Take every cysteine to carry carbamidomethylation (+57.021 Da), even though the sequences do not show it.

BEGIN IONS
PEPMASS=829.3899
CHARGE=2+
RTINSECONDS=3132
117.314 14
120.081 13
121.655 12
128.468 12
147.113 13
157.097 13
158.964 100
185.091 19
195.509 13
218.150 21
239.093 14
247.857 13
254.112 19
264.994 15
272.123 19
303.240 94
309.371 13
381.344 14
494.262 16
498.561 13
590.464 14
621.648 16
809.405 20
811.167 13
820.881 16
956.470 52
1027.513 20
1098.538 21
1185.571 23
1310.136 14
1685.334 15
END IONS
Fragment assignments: 147.113 = y1; 218.150 = y2; 494.262 = y4; 809.405 = y7; 956.470 = y8; 1027.513 = y9; 1098.538 = y10; 1185.571 = y11; 185.091 = b2; 272.123 = b3; 254.112 = b3-H2O; 157.097 = a2; 820.881 = p-NH3 2+; 120.081 = imm F
ID: PSSSNSAAFSLDEFAK
Confidence in the match: firm
Next best: none
PTMs: none | Molecular formula: C72H108N18O27 | Precursor mass error: +1.3 ppm | Protein: Small ribosomal subunit protein bS1B (rps1b, P74142) | Residues: 2-17 | Observed mass: 1656.765 Da | Order taken from the database: P1-S2, S4-N5, S10-D12, E13-F14

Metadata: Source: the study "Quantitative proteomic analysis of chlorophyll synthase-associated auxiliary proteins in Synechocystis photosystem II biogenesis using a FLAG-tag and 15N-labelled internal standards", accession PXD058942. The origin of the sample is Synechocystis sp. PCC 6803. Thylakoid membranes solubilized with dodecyl-maltoside and glycol-diosgenin; anti-FLAG immunoaffinity purification of FLAG-ChlG; eluate spiked with 15N-labelled concatenated peptide standard; Lys-C/trypsin digestion; LC-MS/MS on Q Exactive HF. Recorded for this sample: strain: FLAG-ChlG/ΔchlG/ΔhliC; genotype: FLAG-tagged ChlG, chlG deletion, hliC knockout; material: thylakoid membranes; treatment: high light (300 µmol photons m-2 s-1); time: 2 h high light; medium: BG11; extract: anti-FLAG pulldown of FLAG-ChlG complexes. The sample was digested using trypsin. The measurements were made on Q Exactive HF.